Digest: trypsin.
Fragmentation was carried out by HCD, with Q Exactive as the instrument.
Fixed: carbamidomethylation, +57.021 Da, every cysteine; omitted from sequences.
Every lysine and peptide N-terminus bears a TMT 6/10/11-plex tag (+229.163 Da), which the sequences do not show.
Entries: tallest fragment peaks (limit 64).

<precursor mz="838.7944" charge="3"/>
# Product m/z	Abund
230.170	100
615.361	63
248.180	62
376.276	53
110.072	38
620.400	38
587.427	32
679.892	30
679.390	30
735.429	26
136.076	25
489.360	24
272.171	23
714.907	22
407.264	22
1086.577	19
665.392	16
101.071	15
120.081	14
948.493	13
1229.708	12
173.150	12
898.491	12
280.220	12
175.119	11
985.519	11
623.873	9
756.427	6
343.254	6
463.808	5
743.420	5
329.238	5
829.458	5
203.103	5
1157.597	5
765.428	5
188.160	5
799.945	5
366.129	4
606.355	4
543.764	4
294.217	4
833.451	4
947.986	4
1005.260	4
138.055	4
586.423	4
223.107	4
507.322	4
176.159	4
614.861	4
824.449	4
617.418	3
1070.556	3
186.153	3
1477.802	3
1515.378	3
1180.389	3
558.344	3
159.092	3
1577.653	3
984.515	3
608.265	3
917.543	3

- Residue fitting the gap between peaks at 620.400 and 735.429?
  Observed difference: 115.029. Matching residue: aspartate (D). Residue mass: 115.027.

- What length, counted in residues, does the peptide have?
  Its length is 16 residues.

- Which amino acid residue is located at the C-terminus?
  The residue is lysine (K).

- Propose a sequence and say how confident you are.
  {"KPELSTDQATSYDMLK": 0.99}

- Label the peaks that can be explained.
  * 101.071 = Q immonium
* 136.076 = Y immonium
* 230.170 = whole tag
* 294.217 = b(1)^2
* 366.129 = internal-SYD
* 376.276 = y(1)
* 407.264 = b(3)^2
* 463.808 = b(4)^2
* 489.360 = y(2)
* 507.322 = b(5)^2
* 587.427 = b(1)
* 606.355 = b(7)-H2O^2
* 615.361 = b(7)^2
* 620.400 = y(3)
* 679.390 = b(8)^2
* 679.892 = b(8)^2 isotope
* 714.907 = b(9)^2
* 735.429 = y(4)
* 756.427 = b(10)-H2O^2
* 765.428 = b(10)^2
* 799.945 = b(11)-H2O^2
* 898.491 = y(5)
* 947.986 = b(13)^2
* 985.519 = y(6)
* 1086.577 = y(7)
* 1157.597 = y(8)
* 1229.708 = b(7)

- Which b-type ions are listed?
  b1, b3, b4, b5, b7, b8, b9, b10 and b13.

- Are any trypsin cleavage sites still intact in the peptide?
  None were missed.

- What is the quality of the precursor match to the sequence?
  With a calculated m/z of 838.7958, the error comes to -1.7 ppm.

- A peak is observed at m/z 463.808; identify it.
  Ion b(4)^2 is the peak at m/z 463.808: the first 4 residues (KPEL), charge 2+.